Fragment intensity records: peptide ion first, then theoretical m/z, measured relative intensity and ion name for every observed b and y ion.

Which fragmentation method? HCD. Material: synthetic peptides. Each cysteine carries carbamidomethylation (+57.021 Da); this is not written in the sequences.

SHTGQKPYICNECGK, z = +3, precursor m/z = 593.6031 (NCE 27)
204.134 40 y2
225.098 539 b2
326.146 100 b3
364.165 60 y3
368.690 20 b7++
440.686 20 y7++
450.222 40 b8++
493.208 30 y4
506.764 40 b9++
511.226 30 b5
570.744 150 y9++
586.779 20 b10++
607.250 50 y5
634.792 80 y10++
639.321 50 b6
698.821 20 y11++
708.322 20 b12++
727.332 300 y12++
767.281 170 y6
777.856 999 y13++
816.848 20 b14++
880.365 100 y7
1043.428 50 y8
1140.481 240 y9
1268.576 20 y10

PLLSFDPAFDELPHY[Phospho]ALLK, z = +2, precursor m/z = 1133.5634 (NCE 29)
211.144 360 b2
324.228 290 b3
373.281 40 y3
411.260 190 b4
444.318 100 y4
558.329 130 b5
673.356 999 b6
797.389 210 y13++
854.903 50 y14++
921.459 579 y7
947.427 40 b16++
971.953 110 y16++
1003.969 50 b17++
1034.543 120 y8
1103.541 60 b10
1163.586 60 y9
1232.583 50 b11
1278.613 150 y10
1345.667 70 b12
1425.681 60 y11
1593.771 719 y13
1708.798 70 y14

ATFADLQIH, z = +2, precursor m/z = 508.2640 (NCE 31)
156.077 430 y1
173.092 480 b2
269.161 350 y2
320.160 80 b3
391.198 30 b4
397.219 120 y3
422.222 260 y7++
510.303 270 y4
625.330 859 y5
696.367 999 y6
843.436 629 y7
944.484 30 y8

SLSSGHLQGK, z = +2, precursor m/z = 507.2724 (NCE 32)
147.113 110 y1
201.123 410 b2
204.134 170 y2
285.138 110 b6++
288.155 60 b3
320.182 40 y6++
332.193 90 y3
363.698 70 y7++
407.214 350 y8++
434.220 100 b9++
445.277 80 y4
463.756 70 y9++
582.336 70 y5
639.357 120 y6
726.389 240 y7
810.410 60 b8
813.421 999 y8
867.432 80 b9

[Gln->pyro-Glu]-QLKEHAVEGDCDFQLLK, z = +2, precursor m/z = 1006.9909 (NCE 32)
147.113 629 y1
225.123 40 b2
260.197 829 y2
353.218 130 b3
373.281 629 y3
482.261 559 b4
501.340 290 y4
545.762 70 b10++
619.320 889 b5
625.777 50 b11++
648.408 549 y5
683.291 809 b12++
690.357 999 b6
756.825 270 b13++
763.435 90 y6
766.364 320 y13++
789.425 849 b7
820.854 480 b14++
830.885 40 y14++
877.396 150 b15++
894.933 40 y15++
918.468 470 b8
923.466 240 y7
975.489 70 b9
1038.492 60 y8
1090.516 270 b10
1095.514 340 y9
1224.557 420 y10
1250.547 40 b11
1323.625 340 y11
1365.574 320 b12
1394.662 320 y12
1512.642 210 b13
1531.721 160 y13
1640.701 180 b14
1660.764 20 y14
1753.785 70 b15

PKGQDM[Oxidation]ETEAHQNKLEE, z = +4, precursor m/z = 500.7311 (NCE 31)
148.060 380 y1
226.155 120 b2
263.635 110 b5++
277.103 60 y2
283.176 20 b3
337.152 60 b6++
380.695 20 y6++
390.187 40 y3
400.195 10 y10+++
401.674 50 b7++
411.235 60 b4
414.180 30 b11+++
449.225 110 y7++
452.197 30 b8++
456.866 10 b12+++
484.743 999 y8++
492.221 120 y12+++
516.719 40 b9++
518.282 50 y4
526.262 270 b5
537.579 20 b14+++
549.265 140 y9++
552.237 20 b10++
575.274 30 b15+++
599.789 430 y10++
632.325 110 y5
634.955 120 y16+++
664.310 280 y11++
673.297 50 b6
737.828 30 y12++
741.818 40 b13++
760.384 90 y6
795.341 20 y13++
805.865 20 b14++
897.442 30 y7

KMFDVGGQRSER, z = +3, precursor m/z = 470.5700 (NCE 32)
175.119 180 y1
260.143 20 b2
391.194 30 y3
395.202 60 y7++
444.736 539 y8++
502.249 140 y9++
522.238 20 b4
575.784 739 y10++
618.296 20 b11++
641.304 999 y11++
789.396 10 y7

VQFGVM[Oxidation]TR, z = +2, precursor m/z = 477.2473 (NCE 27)
175.119 10 y1
228.134 480 b2
276.167 20 y2
290.150 20 y5++
363.684 50 y6++
375.203 30 b3
423.202 80 y3
427.713 40 y7++
522.270 30 y4
579.292 270 y5
726.360 999 y6
854.419 30 y7

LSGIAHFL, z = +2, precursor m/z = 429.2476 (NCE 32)
132.102 839 y1
201.123 470 b2
258.145 250 b3
279.170 160 y2
363.700 70 b7++
371.229 80 b4
372.706 70 y7++
416.229 999 y3
487.266 400 y4
600.350 100 y5
657.372 569 y6
726.393 509 b7
744.404 929 y7